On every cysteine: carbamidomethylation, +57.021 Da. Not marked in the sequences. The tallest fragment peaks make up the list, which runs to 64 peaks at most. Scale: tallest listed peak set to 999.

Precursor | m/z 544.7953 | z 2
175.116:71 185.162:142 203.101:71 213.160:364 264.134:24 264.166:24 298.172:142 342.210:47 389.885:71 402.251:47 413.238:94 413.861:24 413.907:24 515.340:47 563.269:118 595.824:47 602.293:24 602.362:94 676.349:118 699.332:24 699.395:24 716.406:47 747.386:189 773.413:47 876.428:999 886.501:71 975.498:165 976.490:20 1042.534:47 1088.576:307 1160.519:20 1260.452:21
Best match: IVEALEEASK
Confidence: very high, 99%
Alternatives: n/a
Modifications: none; Monoisotopic mass: 1087.5761 Da; Precursor mass error: -0.1 ppm; Intensity explained: 70%; Bonds covered: 5 of 9; Stretches of unproven order: E6-K10
Ions assigned:
563.27 → y5
676.35 → y6
747.39 → y7
876.43 → y8
975.50 → y9
213.16 → b2
413.24 → b4
185.16 → a2
1088.58 → precursor

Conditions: Experimental condition: organism: Schwanniomyces etchellsii; strain: CECT 11406; material: yeast cells. The sample was digested using trypsin. Acquisition was done on TripleTOF 6600+.